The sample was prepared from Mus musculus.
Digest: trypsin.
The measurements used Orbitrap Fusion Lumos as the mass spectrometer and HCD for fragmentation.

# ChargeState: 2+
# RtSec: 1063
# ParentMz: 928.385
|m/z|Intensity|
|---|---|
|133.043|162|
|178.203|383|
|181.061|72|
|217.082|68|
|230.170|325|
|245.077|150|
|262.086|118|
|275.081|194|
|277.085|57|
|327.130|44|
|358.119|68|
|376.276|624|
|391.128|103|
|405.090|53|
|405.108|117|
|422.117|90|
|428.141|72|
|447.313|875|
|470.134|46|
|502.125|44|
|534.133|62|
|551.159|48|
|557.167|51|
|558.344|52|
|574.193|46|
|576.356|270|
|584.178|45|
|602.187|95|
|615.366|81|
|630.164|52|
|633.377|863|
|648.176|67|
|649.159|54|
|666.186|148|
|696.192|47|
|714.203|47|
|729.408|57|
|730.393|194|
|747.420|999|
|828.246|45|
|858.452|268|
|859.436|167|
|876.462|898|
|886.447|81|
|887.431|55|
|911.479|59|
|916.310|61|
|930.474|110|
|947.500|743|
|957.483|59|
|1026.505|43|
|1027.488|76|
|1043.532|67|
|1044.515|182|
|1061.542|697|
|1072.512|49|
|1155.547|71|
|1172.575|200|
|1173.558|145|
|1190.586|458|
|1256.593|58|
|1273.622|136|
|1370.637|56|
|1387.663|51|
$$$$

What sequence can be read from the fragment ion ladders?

The precursor, m/z 928.385 with charge state 2+, has neutral mass 1854.755 Da.

The y-ion series, read from the C-terminus, with a start of 19.018 (water plus a proton):
y1 376.276: +357.258 = K(+229.16)
y2 447.313: +71.037 = A
y3 576.356: +129.043 = E
y4 633.377: +57.021 = G
y5 747.420: +114.043 = N
y6 876.462: +129.042 = E
y7 947.500: +71.038 = A
y8 1061.542: +114.042 = N
y9 1190.586: +129.044 = E
The gap from the last y ion to the whole peptide (MH+) is 665.18, which corresponds to a gap of unknown composition

b ions in order from the N-terminus, measured from a proton (1.007):
b2 245.077: +244.070 = perhaps D + E, or M(+15.99) + P (order unknown)
b3 405.108: +160.031 = C(+57.02)
b5 666.186: +261.078 = perhaps C(+57.02) + T, or M(+15.99) + N (order unknown)

From these steps alone: [gap 244.070]C[+57.0215][gap 261.078]ENAENGEAK[+229.1629].

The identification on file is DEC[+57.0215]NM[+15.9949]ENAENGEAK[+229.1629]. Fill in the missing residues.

244.070 Da is DE, whose residues add up to 244.070.
261.078 Da is NM[+15.9949], whose residues add up to 261.078.
The peptide's calculated mass is 1854.756 Da.

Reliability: 99%
Peaks accounted for: 747.42 (y5), 876.46 (y6), 447.31 (y2), 633.38 (y4), 947.50 (y7), 1061.54 (y8), 376.28 (y1), 1190.59 (y9), 230.17 (intact tag), 576.36 (y3), 858.45 (y6-H2O), 1172.58 (y9-H2O), 275.08 (C[+57.0215]N internal), 730.39 (y5-NH3), 1044.52 (y8-NH3), 859.44 (y6-NH3), 133.04 (imm(C(cam))), 245.08 (b2), 666.19 (b5), 1173.56 (y9-NH3), 1273.62 (y10-CH4SO), 262.09 (NM[+15.9949] internal), 405.11 (b3), 930.47 (y7-NH3), 391.13 (NM[+15.9949]E internal), 602.19 (b5-CH4SO), 422.12 (C[+57.0215]NM[+15.9949] internal), 615.37 (y4-H2O), 217.08 (a2), 1043.53 (y8-H2O), 648.18 (b5-H2O), 916.31 (b8-CH4SO), 729.41 (y5-H2O), 277.09 (M[+15.9949]E internal), 649.16 (b5-NH3), 558.34 (y3-H2O), 1387.66 (y11-CH4SO), 551.16 (EC[+57.0215]NM[+15.9949] internal), 502.13 (b4-NH3)